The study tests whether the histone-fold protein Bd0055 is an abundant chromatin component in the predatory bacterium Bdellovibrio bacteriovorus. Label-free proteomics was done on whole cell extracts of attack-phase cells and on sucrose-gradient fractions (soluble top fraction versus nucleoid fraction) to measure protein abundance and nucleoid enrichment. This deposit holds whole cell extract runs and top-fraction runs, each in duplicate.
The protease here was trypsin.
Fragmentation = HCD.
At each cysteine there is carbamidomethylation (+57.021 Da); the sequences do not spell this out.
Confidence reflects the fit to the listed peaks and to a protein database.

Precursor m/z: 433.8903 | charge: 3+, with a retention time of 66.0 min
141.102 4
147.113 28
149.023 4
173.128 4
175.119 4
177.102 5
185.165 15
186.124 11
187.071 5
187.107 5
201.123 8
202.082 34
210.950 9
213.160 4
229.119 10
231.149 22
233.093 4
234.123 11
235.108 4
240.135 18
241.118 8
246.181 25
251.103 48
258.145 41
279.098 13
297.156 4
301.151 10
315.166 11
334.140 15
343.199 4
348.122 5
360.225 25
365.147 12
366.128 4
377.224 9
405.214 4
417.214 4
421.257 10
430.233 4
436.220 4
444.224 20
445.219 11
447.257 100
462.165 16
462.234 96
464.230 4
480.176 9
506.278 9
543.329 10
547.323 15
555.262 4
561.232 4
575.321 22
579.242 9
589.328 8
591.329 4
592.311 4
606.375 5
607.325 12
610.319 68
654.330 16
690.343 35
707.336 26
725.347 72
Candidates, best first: {"KEGFIDYSNVK": "99%"}
Precursor mass error: -1.2 ppm | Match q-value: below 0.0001 | Protein: Large ribosomal subunit protein uL24 (rplX, Q6MPB7) | Species: Bdellovibrio bacteriovorus | Precursor neutral mass: 1298.649 Da | Order taken from the database: K1-E2
Peak labels:
y1	147.113
internal-EG	187.071
internal-ID-CO	201.123
internal-SN	202.082
internal-ID	229.119
internal-YS-H2O	233.093
b2-H2O	240.135
b2-NH3	241.118
y2	246.181
internal-YS	251.103
b2	258.145
internal-DY	279.098
b3-H2O	297.156
internal-SNV	301.151
b3	315.166
internal-EGF	334.140
y3-NH3	343.199
internal-DYS-H2O	348.122
y3	360.225
internal-YSN	365.147
internal-DYS	366.128
y4-NH3	430.233
b4-H2O	444.224
y4	447.257
b4	462.234
a5	547.323
b5	575.321
y5-H2O	592.311
y5	610.319
b6	690.343
y6-H2O	707.336
y6	725.347